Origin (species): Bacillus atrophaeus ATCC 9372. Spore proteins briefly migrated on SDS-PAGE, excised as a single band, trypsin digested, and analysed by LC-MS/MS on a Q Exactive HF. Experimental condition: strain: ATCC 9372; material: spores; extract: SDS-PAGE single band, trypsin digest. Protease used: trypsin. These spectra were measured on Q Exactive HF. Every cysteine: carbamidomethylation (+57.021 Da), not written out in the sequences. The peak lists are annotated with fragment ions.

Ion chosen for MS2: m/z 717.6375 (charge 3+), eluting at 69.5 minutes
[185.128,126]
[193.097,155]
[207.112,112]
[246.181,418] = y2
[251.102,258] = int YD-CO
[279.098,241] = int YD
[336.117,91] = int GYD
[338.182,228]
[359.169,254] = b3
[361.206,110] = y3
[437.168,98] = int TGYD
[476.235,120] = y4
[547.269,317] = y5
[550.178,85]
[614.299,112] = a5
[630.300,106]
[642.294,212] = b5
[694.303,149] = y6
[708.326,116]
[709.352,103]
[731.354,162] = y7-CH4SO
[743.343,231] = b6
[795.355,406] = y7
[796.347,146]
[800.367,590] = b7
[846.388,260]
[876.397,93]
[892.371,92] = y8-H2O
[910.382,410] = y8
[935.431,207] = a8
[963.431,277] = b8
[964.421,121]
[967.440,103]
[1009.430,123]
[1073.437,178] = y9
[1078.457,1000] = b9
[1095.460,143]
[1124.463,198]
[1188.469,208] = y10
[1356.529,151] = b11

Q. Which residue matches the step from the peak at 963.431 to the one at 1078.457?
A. The difference is 115.026, which corresponds to aspartate (D), residue mass 115.027.

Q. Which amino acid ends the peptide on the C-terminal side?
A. Lysine, i.e. K.

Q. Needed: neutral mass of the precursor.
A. The expression (m/z − 1.00728) × 3 evaluates to 2149.891 Da.

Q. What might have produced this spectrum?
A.
1) SDRPWTGYDYDTM(+15.99)ADDVK (99%)

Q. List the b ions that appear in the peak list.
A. b3, b5, b6, b7, b8, b9 and b11.

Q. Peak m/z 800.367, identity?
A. m/z 800.367: b7, the first 7 residues (SDRPWTG), charge 1+.